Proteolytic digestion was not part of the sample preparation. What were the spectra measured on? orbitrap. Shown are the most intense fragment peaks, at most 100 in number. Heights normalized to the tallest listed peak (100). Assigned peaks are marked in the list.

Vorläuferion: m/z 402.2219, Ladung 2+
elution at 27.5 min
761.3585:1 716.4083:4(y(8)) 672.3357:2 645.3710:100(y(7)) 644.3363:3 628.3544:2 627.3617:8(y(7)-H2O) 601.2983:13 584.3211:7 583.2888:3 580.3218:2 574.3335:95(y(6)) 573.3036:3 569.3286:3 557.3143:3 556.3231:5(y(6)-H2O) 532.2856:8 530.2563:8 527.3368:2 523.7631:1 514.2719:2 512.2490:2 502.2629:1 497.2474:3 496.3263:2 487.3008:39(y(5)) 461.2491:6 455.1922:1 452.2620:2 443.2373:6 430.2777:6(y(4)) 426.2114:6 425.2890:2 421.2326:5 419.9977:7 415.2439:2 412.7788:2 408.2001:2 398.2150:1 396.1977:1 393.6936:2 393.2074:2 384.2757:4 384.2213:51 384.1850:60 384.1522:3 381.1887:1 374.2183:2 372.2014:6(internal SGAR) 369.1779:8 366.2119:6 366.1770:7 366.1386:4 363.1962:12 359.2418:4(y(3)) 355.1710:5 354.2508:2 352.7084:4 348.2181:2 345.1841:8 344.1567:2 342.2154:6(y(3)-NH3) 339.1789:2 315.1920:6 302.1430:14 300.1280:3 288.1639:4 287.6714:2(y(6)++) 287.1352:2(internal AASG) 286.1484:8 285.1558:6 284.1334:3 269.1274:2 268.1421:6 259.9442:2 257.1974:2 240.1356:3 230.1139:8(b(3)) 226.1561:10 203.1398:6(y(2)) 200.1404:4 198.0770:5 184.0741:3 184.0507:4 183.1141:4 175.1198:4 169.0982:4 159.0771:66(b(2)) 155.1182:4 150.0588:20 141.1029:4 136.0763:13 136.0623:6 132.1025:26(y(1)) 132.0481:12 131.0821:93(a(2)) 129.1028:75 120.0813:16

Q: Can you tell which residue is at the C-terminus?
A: L/I, leucine or isoleucine.

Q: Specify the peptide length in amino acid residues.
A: Its length is 9 residues.

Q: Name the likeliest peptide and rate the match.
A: SAASGARAL
Posterior probability: 99%